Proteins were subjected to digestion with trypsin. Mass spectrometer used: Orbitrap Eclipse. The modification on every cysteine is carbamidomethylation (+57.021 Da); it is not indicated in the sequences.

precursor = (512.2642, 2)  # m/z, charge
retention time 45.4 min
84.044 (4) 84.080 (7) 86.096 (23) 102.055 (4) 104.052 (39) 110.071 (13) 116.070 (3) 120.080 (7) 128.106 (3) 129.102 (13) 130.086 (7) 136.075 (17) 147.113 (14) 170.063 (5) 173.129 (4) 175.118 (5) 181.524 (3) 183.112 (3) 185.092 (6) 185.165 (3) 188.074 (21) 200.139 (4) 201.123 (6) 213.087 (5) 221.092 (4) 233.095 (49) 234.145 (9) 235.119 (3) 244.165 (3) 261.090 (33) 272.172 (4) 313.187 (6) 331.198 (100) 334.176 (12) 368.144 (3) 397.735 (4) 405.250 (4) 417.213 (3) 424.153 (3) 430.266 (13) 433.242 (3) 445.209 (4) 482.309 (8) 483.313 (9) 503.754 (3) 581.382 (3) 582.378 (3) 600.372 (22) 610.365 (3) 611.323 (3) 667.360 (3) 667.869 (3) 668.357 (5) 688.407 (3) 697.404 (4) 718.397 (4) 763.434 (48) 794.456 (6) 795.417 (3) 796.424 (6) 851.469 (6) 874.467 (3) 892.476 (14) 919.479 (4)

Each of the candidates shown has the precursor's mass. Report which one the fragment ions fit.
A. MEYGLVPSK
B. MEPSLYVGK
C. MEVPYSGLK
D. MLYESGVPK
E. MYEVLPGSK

Choose A, MEYGLVPSK. Count of matched b and y ions: 9 for A, 4 for B, 4 for C, 3 for D and 5 for E.

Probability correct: 99%
Matched peaks: y3 at 331.198, a2 at 233.095, y7 at 763.434, imm. M at 104.052, b2 at 261.090, imm. L/I at 86.096, y6 at 600.372, imm. Y at 136.075, y8 at 892.476, y1 at 147.113, y4 at 430.266, y1-H2O at 129.102, int YGL at 334.176, y2 at 234.145, imm. K-NH3 at 84.080, y1-NH3 at 130.086, y3-H2O at 313.187, int PS at 185.092, imm. E-H2O at 84.044, int YG at 221.092, imm. E at 102.055, int YGLV at 433.242, prec-NH3²⁺ at 503.754, y8-H2O at 874.467, b3 at 424.153